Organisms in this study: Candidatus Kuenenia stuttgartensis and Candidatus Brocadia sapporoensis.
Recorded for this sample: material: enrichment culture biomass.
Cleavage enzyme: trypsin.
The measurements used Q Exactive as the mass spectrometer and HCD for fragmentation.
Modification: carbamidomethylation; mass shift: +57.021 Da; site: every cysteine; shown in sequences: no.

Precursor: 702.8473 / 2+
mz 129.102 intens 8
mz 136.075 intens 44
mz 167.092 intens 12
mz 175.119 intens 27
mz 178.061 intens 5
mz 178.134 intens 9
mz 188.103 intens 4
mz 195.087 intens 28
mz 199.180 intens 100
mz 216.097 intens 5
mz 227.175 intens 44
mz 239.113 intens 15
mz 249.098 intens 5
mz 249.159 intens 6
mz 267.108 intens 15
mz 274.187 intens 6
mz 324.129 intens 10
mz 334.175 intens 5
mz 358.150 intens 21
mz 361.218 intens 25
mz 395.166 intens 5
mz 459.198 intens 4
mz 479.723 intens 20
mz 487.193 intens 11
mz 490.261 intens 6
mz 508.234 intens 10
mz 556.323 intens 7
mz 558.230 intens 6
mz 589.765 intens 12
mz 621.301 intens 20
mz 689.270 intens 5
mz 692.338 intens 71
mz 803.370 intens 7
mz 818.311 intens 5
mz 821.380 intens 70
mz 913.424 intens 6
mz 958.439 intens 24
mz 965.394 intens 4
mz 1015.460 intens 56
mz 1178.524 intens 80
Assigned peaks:
  136.075 Y immonium
  167.092 internal-GH-CO
  175.119 y1
  195.087 internal-GH
  199.180 a2
  227.175 b2
  239.113 internal-HE-CO
  249.098 internal-HE-H2O
  267.108 internal-HE
  274.187 y2
  324.129 internal-GHE
  334.175 internal-IYG
  358.150 internal-YGH
  361.218 y3
  395.166 internal-GHEA
  479.723 y8++
  487.193 internal-YGHE
  490.261 y4
  508.234 y9++
  589.765 y10++
  621.301 y5
  692.338 y6
  803.370 y7-H2O
  821.380 y7
  958.439 y8
  1015.460 y9
  1178.524 y10
Peptide: IIYGHEAMESVR - confident, 99%
Chemical formula: C61H97N17O19S
Error: -4.8 ppm
Protein: Chaperonin GroEL (groEL, Q1PZK4)
Species: Kuenenia stuttgartiensis
Order taken from the database: none